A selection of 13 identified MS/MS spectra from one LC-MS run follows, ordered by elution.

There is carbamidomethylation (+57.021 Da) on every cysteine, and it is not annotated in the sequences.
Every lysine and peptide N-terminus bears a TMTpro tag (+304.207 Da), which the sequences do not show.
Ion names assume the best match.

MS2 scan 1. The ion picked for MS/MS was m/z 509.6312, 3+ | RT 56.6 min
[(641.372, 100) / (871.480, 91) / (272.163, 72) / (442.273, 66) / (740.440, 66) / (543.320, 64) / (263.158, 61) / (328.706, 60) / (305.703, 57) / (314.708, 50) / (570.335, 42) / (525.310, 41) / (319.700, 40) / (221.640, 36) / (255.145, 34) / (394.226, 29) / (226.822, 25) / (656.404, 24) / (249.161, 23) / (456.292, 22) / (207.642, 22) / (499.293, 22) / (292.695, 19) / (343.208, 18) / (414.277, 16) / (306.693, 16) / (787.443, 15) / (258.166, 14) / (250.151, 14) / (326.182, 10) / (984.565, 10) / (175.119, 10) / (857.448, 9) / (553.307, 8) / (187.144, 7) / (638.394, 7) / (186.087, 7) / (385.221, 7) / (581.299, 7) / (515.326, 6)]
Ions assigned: 175.119 is y1 +R, 343.208 is y3 +AP, 456.292 is y4 +L, 570.335 is y5 +N, 641.372 is y6 +A, 740.440 is y7 +V, 871.480 is y8 +M, 984.565 is y9 +I, 442.273 is b1 +H, 221.640 is b1++, 543.320 is b2 +T, 272.163 is b2++, 656.404 is b3 +I, 328.706 is b3++, 787.443 is b4 +M, 394.226 is b4++, 255.145 is y2-NH3, 326.182 is y3-NH3, 553.307 is y5-NH3, 525.310 is b2-H2O, 263.158 is b2-H2O++, 638.394 is b3-H2O, 319.700 is b3-H2O++, 385.221 is b4-H2O++, 414.277 is a1, 515.326 is a2, 186.087 is internal-AN
Putative peptide: HTIMVANLAPR
Confidence in the match: 99%
Other possibilities: none in contention
Modified residues: only the fixed ones
Backbone bonds with an ion: 9 of 10

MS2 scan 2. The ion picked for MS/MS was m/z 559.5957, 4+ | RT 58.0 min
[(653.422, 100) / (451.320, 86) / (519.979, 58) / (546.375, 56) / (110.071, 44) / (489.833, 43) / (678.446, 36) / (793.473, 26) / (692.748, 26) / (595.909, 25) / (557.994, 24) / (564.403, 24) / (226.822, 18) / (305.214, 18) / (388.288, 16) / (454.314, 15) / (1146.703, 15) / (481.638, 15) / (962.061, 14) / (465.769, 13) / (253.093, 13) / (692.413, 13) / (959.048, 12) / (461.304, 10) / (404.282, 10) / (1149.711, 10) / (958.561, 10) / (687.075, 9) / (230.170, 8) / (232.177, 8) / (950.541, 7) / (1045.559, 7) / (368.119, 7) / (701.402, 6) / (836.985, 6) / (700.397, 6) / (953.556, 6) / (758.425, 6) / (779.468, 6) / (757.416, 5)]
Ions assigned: 451.320 is y1 +K, 564.403 is y2 +I, 678.446 is y3 +N, 793.473 is y4 +D, 465.769 is y5++ +H, 1045.559 is y6 +D, 700.397 is y10++, 404.282 is b1 +V, 454.314 is b3++ +KA, 489.833 is b4++ +A, 546.375 is b5++ +L, 595.909 is b6++ +V, 653.422 is b7++ +D, 481.638 is b8+++ +H, 779.468 is b9++ +D, 519.979 is b9+++, 557.994 is b10+++ +N, 253.093 is internal-DH, 368.119 is internal-DHD, 110.071 is Imm-H, 305.214 is whole tag
Putative peptide: VKAALVDHDNIK
Confidence in the match: 99%
Other possibilities: none in contention
Modified residues: only the fixed ones
Backbone bonds with an ion: 11 of 11

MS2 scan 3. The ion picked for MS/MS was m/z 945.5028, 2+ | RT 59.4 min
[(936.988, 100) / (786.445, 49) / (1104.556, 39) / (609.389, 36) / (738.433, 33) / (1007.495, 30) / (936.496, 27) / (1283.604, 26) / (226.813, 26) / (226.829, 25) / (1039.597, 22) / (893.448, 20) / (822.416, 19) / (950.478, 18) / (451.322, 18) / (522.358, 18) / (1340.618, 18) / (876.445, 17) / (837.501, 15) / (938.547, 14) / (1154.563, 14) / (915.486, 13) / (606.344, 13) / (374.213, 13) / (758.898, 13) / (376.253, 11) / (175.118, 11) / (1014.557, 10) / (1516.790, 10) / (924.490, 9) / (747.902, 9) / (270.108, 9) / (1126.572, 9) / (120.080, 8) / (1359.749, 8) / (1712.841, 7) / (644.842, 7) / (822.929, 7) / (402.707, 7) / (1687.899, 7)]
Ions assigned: 175.118 is y1 +R, 374.213 is y3 +QA, 786.445 is y7, 1014.557 is y9 +ID, 876.445 is b5, 1104.556 is b7 +ID, 644.842 is b9++ +AL, 1516.790 is b11 +VE, 758.898 is b11++, 822.929 is b12++ +Q, 936.496 is precursor-H2O++, 936.988 is precursor-NH3++
Putative peptide: NGERDIDALVEQAR
Confidence in the match: 90%
Other possibilities: none in contention
Modified residues: only the fixed ones
Backbone bonds with an ion: 6 of 13

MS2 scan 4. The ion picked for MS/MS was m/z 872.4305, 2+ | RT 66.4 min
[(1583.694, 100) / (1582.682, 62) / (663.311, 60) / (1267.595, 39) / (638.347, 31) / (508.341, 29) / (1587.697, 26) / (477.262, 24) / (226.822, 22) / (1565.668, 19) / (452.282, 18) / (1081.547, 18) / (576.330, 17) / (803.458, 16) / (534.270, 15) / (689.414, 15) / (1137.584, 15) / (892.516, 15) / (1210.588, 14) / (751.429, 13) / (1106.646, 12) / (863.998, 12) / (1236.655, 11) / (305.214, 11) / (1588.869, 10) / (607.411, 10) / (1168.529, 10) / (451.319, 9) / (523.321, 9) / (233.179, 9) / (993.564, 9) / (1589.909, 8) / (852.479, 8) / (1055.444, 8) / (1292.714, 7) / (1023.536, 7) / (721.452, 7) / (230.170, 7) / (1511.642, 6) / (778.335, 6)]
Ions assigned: 534.270 is y4, 663.311 is y5 +E, 778.335 is y6 +D, 1055.444 is y8 +NY, 1168.529 is y9 +L, 1267.595 is y10 +V, 477.262 is b2 +GD, 576.330 is b3 +V, 689.414 is b4 +L, 803.458 is b5 +N, 1081.547 is b7 +YD, 1210.588 is b8 +E, 305.214 is whole tag
Putative peptide: GDVLNYDEVMER
Confidence in the match: 99%
Other possibilities: none in contention
Modified residues: only the fixed ones
Backbone bonds with an ion: 7 of 11

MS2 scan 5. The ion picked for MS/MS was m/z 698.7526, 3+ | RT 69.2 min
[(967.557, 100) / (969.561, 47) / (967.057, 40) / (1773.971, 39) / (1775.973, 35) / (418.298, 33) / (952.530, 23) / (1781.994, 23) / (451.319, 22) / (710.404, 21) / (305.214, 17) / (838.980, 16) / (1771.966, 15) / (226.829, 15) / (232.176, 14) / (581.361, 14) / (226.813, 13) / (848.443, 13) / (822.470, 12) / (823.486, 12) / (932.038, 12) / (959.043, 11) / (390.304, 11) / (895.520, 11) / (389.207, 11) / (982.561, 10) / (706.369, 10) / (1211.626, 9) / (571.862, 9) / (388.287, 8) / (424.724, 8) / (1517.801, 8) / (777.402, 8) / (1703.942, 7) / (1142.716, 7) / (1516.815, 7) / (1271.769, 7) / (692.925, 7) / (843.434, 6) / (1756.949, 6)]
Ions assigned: 451.319 is y1 +K, 1142.716 is y4 +MQK, 571.862 is y4++, 1271.769 is y5 +E, 692.925 is y6++ +L, 838.980 is y8++ +YE, 418.298 is b1 +L, 581.361 is b2 +Y, 710.404 is b3 +E, 823.486 is b4 +L, 952.530 is b5 +E, 1211.626 is b7 +MQ, 822.470 is b8++ +K, 390.304 is a1, 305.214 is whole tag
Putative peptide: LYELEMQKK
Confidence in the match: 99%
Other possibilities: none in contention
Modified residues: only the fixed ones
Backbone bonds with an ion: 7 of 8
Likely interfering peptide: QGTDAAM(+15.99)ALAMGHVMLR (3+), giving 706.369 is b4, 777.402 is b5, 843.434 is y7, 848.443 is b6

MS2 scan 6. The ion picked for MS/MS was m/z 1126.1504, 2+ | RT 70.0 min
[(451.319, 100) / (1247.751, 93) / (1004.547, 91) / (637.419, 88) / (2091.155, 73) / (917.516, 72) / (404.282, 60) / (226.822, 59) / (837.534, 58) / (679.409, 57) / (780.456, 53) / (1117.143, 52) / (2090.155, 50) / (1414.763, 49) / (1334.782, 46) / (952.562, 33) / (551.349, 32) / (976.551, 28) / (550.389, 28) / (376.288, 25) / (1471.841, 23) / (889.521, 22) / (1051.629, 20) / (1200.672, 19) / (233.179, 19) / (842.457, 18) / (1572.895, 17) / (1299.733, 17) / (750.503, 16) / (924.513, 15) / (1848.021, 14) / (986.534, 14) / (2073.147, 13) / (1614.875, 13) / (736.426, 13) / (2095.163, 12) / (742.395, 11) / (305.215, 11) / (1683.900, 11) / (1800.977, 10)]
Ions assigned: 451.319 is y1 +K, 550.389 is y2 +V, 637.419 is y3 +S, 750.503 is y4 +I, 837.534 is y5 +S, 952.562 is y6 +D, 1051.629 is y7 +V, 1247.751 is y9 +PV, 1334.782 is y10 +S, 1471.841 is y11 +H, 736.426 is y11++, 1572.895 is y12 +T, 1848.021 is y14 +FQ, 924.513 is y14++, 404.282 is b1 +V, 551.349 is b2 +F, 679.409 is b3 +Q, 780.456 is b4 +T, 917.516 is b5 +H, 1004.547 is b6 +S, 1200.672 is b8 +PV, 1299.733 is b9 +V, 1414.763 is b10 +D, 1614.875 is b12 +SI, 1800.977 is b14 +SV, 986.534 is b6-H2O, 742.395 is b11-H2O++, 1683.900 is b13-H2O, 842.457 is b13-H2O++, 376.288 is a1, 889.521 is a5, 976.551 is a6, 1117.143 is precursor-H2O++, 305.215 is whole tag
Putative peptide: VFQTHSPVVDSISVK
Confidence in the match: 99%
Other possibilities: none in contention
Modified residues: only the fixed ones
Backbone bonds with an ion: 13 of 14

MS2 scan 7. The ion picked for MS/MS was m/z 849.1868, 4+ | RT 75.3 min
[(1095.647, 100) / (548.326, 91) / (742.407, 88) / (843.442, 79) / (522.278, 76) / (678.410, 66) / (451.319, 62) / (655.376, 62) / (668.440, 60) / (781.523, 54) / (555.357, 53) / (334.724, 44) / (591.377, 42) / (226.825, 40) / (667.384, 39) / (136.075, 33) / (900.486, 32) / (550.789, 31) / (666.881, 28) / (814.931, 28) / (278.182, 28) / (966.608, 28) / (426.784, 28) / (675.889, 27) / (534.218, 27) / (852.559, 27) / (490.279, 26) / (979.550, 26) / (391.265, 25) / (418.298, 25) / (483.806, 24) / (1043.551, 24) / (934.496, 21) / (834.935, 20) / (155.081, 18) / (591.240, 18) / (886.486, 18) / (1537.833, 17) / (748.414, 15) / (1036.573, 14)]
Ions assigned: 451.319 is y1 +K, 655.376 is y3 +GM(+15.99), 742.407 is y4 +S, 1043.551 is y7 +PGF, 522.278 is y7++, 550.789 is y8++ +G, 418.298 is b1 +L, 555.357 is b2 +H, 278.182 is b2++, 668.440 is b3 +L, 334.724 is b3++, 781.523 is b4 +I, 391.265 is b4++, 852.559 is b5 +A, 426.784 is b5++, 966.608 is b6 +N, 483.806 is b6++, 1095.647 is b7 +E, 548.326 is b7++, 675.889 is b10++ +PGT, 814.931 is b12++ +YD, 843.442 is b13++ +G, 591.377 is y3-CH4SO, 678.410 is y4-CH4SO, 979.550 is y7-CH4SO, 490.279 is y7-CH4SO++, 1036.573 is y8-CH4SO, 666.881 is b10-H2O++, 748.414 is b11-H2O++, 834.935 is b13-NH3++, 934.496 is b15-H2O++, 155.081 is internal-PG, 534.218 is internal-PGTYD, 591.240 is internal-PGTYDG, 136.075 is Imm-Y, 667.384 is b10-H2O++ isotope
Putative peptide: LHLIANEPGTYDGISASYSGPGFSGM(+15.99)K
Confidence in the match: 99%
Other possibilities: none in contention
Modified residues: oxidation on M26
Backbone bonds with an ion: 15 of 26

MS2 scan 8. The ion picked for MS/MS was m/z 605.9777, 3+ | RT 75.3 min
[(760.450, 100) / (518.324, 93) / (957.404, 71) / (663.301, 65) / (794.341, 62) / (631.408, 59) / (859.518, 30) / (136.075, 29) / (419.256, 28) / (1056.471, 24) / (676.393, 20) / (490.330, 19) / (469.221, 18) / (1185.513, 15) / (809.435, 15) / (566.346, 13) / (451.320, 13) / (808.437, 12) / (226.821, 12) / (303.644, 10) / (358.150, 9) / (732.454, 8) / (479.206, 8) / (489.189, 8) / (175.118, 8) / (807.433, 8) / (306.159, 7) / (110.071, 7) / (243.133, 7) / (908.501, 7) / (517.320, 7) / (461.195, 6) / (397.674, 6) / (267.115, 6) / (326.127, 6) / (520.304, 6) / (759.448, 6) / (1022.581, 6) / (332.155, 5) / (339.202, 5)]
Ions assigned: 175.118 is y1 +R, 306.159 is y2 +M, 469.221 is y3 +Y, 303.644 is y4++ +H, 663.301 is y5 +G, 332.155 is y5++, 794.341 is y6 +M, 397.674 is y6++, 957.404 is y7 +Y, 479.206 is y7++, 1056.471 is y8 +V, 1185.513 is y9 +E, 419.256 is b2 +GG, 518.324 is b3 +V, 631.408 is b4 +L, 760.450 is b5 +E, 859.518 is b6 +V, 1022.581 is b7 +Y, 490.330 is a3, 732.454 is a5, 243.133 is internal-LE, 326.127 is internal-MGH, 358.150 is internal-GHY, 489.189 is internal-YMGH, 110.071 is Imm-H, 136.075 is Imm-Y
Putative peptide: GGVLEVYMGHYMR
Confidence in the match: 99%
Other possibilities: none in contention
Modified residues: only the fixed ones
Backbone bonds with an ion: 11 of 12

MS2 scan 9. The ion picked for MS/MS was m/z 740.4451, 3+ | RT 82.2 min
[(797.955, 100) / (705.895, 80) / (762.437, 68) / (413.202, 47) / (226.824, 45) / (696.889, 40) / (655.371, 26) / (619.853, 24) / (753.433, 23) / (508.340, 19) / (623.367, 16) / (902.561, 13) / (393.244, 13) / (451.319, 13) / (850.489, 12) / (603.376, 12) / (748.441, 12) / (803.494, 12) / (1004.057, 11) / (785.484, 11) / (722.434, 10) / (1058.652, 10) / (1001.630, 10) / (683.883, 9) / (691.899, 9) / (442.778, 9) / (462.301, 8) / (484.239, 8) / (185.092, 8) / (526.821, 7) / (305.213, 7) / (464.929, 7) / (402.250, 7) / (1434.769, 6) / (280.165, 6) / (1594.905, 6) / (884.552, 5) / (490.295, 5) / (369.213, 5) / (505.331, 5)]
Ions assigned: 451.319 is y1 +K, 508.340 is y2 +G, 623.367 is y3 +D, 722.434 is y4 +V, 850.489 is y6 +GA, 490.295 is b2 +GQ, 603.376 is b3 +L, 803.494 is b5 +VT, 902.561 is b6 +V, 1001.630 is b7 +V, 1058.652 is b8 +G, 785.484 is b5-H2O, 884.552 is b6-H2O, 462.301 is a2, 369.213 is internal-GPIT, 305.213 is whole tag
Putative peptide: GQLVTVVGPITGAVDGK
Confidence in the match: 99%
Other possibilities: none in contention
Modified residues: only the fixed ones
Backbone bonds with an ion: 11 of 16

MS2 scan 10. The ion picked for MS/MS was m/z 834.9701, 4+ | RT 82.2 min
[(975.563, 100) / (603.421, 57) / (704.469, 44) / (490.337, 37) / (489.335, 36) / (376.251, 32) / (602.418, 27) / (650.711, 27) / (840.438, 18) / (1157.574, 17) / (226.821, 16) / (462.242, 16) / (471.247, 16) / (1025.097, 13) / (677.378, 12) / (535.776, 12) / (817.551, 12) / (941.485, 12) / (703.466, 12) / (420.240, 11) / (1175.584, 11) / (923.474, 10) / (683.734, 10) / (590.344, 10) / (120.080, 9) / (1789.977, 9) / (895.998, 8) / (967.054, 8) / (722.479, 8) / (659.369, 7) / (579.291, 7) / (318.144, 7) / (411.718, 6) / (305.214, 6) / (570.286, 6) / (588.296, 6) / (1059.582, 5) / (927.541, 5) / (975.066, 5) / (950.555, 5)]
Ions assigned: 950.555 is y5, 975.563 is y12++, 650.711 is y12+++, 1025.097 is y13++ +V, 683.734 is y13+++, 420.240 is b1 +D, 590.344 is b3 +GI, 677.378 is b4 +S, 840.438 is b5 +Y, 941.485 is b6 +T, 1175.584 is b8 +FS, 967.054 is y12-NH3++, 659.369 is b4-H2O, 923.474 is b6-H2O, 1157.574 is b8-H2O, 120.080 is Imm-F, 305.214 is whole tag
Putative peptide: DGISYTFSIVPNALGKDDEVRK
Confidence in the match: 90%
Other possibilities: none in contention
Modified residues: only the fixed ones
Backbone bonds with an ion: 9 of 21

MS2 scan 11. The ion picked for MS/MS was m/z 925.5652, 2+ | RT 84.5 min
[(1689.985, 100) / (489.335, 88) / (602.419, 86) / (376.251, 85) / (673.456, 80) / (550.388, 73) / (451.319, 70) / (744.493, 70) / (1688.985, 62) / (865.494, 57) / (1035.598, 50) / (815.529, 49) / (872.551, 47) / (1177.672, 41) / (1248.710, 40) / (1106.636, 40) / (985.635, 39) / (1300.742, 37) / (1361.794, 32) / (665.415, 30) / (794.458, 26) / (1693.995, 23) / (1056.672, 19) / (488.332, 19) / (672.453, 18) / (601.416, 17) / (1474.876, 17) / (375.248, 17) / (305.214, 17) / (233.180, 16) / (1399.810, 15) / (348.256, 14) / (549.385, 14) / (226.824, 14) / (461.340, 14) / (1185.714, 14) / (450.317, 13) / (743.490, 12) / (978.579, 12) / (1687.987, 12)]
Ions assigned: 451.319 is y1 +K, 550.388 is y2 +V, 665.415 is y3 +D, 794.458 is y4 +E, 865.494 is y5 +A, 978.579 is y6 +I, 1035.598 is y7 +G, 1106.636 is y8 +A, 1177.672 is y9 +A, 1248.710 is y10 +A, 1361.794 is y11 +L, 1474.876 is y12 +I, 376.251 is b1 +A, 489.335 is b2 +I, 602.419 is b3 +L, 673.456 is b4 +A, 744.493 is b5 +A, 815.529 is b6 +A, 872.551 is b7 +G, 985.635 is b8 +I, 1056.672 is b9 +A, 1185.714 is b10 +E, 1300.742 is b11 +D, 1399.810 is b12 +V, 348.256 is a1, 461.340 is a2, 305.214 is whole tag
Putative peptide: AILAAAGIAEDVK
Confidence in the match: 99%
Other possibilities: none in contention
Modified residues: only the fixed ones
Backbone bonds with an ion: 12 of 12

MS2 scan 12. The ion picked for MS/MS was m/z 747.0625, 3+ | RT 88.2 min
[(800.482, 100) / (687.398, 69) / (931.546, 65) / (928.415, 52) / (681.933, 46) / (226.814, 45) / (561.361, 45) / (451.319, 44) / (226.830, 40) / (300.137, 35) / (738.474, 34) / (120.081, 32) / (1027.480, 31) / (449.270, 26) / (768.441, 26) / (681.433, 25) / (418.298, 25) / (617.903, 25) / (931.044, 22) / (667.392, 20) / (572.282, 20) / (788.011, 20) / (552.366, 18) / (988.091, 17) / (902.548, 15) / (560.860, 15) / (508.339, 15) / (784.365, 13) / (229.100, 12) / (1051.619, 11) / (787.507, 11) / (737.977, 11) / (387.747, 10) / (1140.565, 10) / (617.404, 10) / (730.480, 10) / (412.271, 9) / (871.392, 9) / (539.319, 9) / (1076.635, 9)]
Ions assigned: 572.282 is y4, 784.365 is y6 +PD, 871.392 is y7 +S, 928.415 is y8 +G, 1027.480 is y9 +V, 1140.565 is y10 +I, 418.298 is b1 +I, 687.398 is b4 +GPD, 800.482 is b5 +I, 300.137 is internal-PMA, 120.081 is Imm-F
Putative peptide: IGPDIPMAIVGSPDYFSR
Confidence in the match: 99%
Other possibilities: none in contention
Modified residues: only the fixed ones
Backbone bonds with an ion: 9 of 17

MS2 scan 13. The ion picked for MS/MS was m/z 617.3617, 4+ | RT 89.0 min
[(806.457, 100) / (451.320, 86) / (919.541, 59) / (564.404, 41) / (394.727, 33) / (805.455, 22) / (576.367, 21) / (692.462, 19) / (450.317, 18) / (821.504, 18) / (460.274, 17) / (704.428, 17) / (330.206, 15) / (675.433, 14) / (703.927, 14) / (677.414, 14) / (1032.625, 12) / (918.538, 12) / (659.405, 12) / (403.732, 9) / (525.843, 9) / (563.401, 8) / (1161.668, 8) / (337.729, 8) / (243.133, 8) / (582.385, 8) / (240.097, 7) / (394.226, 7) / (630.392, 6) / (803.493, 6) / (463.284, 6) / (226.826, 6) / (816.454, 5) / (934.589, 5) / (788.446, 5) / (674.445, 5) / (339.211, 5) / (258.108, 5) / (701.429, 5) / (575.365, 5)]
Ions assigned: 630.392 is y6, 701.429 is y7 +A, 816.454 is y8 +D, 525.843 is b4++, 582.385 is b5++ +L, 703.927 is b8++ +ADG, 704.428 is b8++ isotope
Putative peptide: KIEALADGIMDAGLVSVR
Confidence in the match: 90%
Other possibilities: none in contention
Modified residues: only the fixed ones
Backbone bonds with an ion: 6 of 17

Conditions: Protease: trypsin. The measurements were made on Orbitrap Fusion Lumos.